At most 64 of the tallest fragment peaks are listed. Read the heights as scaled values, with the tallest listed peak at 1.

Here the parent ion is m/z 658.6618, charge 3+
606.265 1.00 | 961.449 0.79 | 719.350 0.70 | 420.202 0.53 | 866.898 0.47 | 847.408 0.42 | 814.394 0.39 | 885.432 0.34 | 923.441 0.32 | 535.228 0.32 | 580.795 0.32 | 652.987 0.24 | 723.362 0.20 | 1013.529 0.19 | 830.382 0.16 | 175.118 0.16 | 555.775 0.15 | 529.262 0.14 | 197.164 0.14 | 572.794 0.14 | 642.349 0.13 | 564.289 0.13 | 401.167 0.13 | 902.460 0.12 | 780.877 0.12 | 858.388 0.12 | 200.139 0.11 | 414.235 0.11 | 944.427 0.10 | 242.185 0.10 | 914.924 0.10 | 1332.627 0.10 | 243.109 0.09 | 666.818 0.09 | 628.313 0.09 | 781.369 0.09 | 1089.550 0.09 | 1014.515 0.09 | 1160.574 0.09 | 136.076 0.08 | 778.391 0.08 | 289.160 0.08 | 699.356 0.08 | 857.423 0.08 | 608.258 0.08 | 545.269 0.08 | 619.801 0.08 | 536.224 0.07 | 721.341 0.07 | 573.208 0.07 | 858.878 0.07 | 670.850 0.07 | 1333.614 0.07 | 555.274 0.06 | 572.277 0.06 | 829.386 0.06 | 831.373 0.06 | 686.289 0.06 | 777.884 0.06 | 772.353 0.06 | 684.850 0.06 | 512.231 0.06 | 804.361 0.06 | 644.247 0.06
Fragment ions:
* 175.118 = y1+
* 289.160 = y2+
* 420.202 = y3+
* 535.228 = y4+
* 606.265 = y5+
* 719.350 = y6+
* 847.408 = y7+
* 961.449 = y8+
* 1089.550 = y9+
* 545.269 = y9++
* 1160.574 = y10+
* 580.795 = y10++
* 1332.627 = y12+
* 666.818 = y12++
* 723.362 = y13++
* 780.877 = y14++
* 866.898 = y16++
* 923.441 = y17++
* 242.185 = b2+
* 414.235 = b4+
* 529.262 = b5+
* 642.349 = b6+
* 699.356 = b7+
* 814.394 = b8+
* 885.432 = b9+
* 1013.529 = b10+
* 564.289 = b11++
* 628.313 = b12++
* 684.850 = b13++
* 777.884 = b15++
* 829.386 = y7-H2O+
* 830.382 = y7-NH3+
* 944.427 = y8-NH3+
* 572.277 = y10-NH3++
* 772.353 = y14-NH3++
* 858.388 = y16-NH3++
* 914.924 = y17-NH3++
* 512.231 = b5-NH3+
* 555.274 = b11-H2O++
* 555.775 = b11-NH3++
* 619.801 = b12-NH3++
* 652.987 = prec-NH3+++
* 200.139 = int(AK)
* 243.109 = int(NQ)
* 401.167 = int(LGDD)
* 778.391 = b15++ iso1
Assignment: KLGDDLGDAKNQLADMNR (0.99)
Formula: C80H136N26O30S; Matched intensity: 86%; Cleavages seen: 16 of 17; Order not fixed by the main ion series: G3-D4

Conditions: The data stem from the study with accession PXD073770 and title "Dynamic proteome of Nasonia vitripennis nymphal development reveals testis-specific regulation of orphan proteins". Biological source: Nasonia vitripennis. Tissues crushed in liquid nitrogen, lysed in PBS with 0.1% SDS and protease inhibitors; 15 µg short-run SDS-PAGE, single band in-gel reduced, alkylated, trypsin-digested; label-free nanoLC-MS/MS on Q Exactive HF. Proteolysis was carried out with trypsin. Acquisition was done on Q Exactive HF.